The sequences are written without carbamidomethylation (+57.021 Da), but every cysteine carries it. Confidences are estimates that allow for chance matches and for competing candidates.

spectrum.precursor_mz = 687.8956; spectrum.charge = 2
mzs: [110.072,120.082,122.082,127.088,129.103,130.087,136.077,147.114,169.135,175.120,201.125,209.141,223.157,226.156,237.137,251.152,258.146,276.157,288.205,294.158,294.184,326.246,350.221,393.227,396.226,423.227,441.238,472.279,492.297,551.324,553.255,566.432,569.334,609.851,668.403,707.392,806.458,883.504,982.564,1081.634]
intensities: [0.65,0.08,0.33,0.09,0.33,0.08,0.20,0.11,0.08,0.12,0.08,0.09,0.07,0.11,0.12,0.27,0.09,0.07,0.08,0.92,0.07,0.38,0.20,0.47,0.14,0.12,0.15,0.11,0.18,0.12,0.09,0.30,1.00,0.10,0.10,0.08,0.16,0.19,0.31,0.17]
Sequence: (carb)-LHVVSQVPPVEK (90%)
Modified residues: carbamylation on the N-terminus
Formula: C62H103N17O18
Monoisotopic mass: 1373.7667 Da
Precursor mass error: +7.2 ppm
Observed mass: 1373.777 Da
Order not fixed by the main ion series: S5-Q6, P9-V10
Explained peaks:
ion	m/z
Imm-H	110.072
a1	129.103
y1-17	130.087
y1	147.114
internal HV-28	209.141
internal HV	237.137
y2-18	258.146
y2	276.157
b2	294.158
internal VPP	294.184
b3	393.227
internal PPVE	423.227
y4	472.279
b4	492.297
y5-18	551.324
y5	569.334
y11^2	609.851
y6	668.403
b6	707.392
b7	806.458
y9	982.564
y10	1081.634

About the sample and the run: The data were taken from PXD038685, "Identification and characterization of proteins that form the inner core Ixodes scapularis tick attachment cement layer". Species listed for the study: Ixodes scapularis and Oryctolagus cuniculus. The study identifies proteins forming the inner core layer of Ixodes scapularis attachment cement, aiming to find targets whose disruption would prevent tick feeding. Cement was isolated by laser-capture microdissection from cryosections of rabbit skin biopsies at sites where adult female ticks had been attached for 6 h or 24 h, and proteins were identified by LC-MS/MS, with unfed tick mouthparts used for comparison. Digestion protease: trypsin. Acquired on Q Exactive HF.